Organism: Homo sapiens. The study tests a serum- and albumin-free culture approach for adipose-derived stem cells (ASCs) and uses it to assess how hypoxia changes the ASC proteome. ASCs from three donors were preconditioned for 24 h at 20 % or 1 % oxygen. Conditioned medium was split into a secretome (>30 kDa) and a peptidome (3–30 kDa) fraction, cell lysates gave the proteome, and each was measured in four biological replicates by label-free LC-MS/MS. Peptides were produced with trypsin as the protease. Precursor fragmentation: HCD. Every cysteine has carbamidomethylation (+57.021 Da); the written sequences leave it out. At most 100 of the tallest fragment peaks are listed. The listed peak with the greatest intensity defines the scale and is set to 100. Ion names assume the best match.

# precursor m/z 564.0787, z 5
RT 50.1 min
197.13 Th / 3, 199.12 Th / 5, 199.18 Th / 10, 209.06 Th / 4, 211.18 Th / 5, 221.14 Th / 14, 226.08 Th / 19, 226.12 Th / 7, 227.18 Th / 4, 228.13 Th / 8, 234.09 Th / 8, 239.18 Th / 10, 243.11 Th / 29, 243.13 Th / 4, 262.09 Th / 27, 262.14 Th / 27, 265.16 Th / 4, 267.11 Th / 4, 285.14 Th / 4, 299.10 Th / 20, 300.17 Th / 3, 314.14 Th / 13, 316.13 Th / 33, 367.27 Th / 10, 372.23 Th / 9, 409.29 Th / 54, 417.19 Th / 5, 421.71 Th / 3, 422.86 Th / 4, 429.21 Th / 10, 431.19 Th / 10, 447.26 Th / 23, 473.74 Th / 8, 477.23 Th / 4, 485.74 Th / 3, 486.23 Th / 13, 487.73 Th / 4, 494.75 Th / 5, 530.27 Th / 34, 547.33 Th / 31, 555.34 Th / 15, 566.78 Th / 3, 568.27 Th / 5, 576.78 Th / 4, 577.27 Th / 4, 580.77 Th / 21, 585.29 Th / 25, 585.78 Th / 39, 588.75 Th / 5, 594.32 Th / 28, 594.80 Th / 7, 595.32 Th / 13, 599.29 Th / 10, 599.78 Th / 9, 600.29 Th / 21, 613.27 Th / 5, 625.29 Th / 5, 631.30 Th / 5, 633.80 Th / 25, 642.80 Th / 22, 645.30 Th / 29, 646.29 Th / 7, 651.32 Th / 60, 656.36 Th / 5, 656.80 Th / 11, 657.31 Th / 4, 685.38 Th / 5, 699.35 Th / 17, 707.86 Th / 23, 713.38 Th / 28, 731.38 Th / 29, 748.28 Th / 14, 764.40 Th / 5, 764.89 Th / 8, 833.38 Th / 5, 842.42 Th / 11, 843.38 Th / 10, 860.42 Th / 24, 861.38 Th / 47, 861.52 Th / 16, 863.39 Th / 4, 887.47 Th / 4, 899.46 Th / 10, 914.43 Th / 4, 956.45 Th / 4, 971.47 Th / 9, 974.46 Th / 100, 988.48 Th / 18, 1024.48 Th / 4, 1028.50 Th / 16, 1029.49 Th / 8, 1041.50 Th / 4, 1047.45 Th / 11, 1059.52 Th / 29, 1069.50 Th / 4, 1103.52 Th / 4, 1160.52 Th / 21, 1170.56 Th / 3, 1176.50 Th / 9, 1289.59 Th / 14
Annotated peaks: y2 +DK (262.14), y4 +GK (447.26), y5 +F (594.32), y6 +H (731.38), y7 +E (860.42), y8 +Q (988.48), y8++ (494.75), y9 +A (1059.52), y9++ (530.27), y11++ +NQ (651.32), y12++ +L (707.86), y13++ +L (764.40), b2 +[+43.0058]-SM (262.09), b8 (861.38), b8++ (431.19), b9 +I (974.46), b9++ (487.73), b10++ +W (580.77), b11 +E (1289.59), b11++ (645.30), y3-H2O (372.23), y6-H2O (713.38), y7-H2O (842.42), y7-H2O++ (421.71), y8-NH3 (971.47), y8-H2O++ (485.74), y8-NH3++ (486.23), y10-NH3 (1170.56), y10-H2O++ (585.29), y10-NH3++ (585.78), y11-NH3++ (642.80), y12-NH3++ (699.35), b9-H2O (956.45), b19-NH3++ (1103.52), a2 (234.09), a8 (833.38), internal LI-CO (199.18), internal LI (227.18), internal LN (228.13), internal NQ (243.11), internal EL (243.13), internal EH (267.11), internal HF (285.14), internal IW (300.17), internal NQA (314.14), internal WE (316.13), internal IWE (429.21)
What it could be:
- [+43.0058]-SMGGKEDLIWELLNQAQEHFGKDK (prob. 99%)
Modifications: carbamylation on the N-terminus; Chemical formula: C123H190N34O40S; Source protein: Serotransferrin (TF, P02787); Protein's organism: Homo sapiens; Order not shown by the fragments: S1-M2, G3-L8, N14-Q15, G21-K22, D23-K24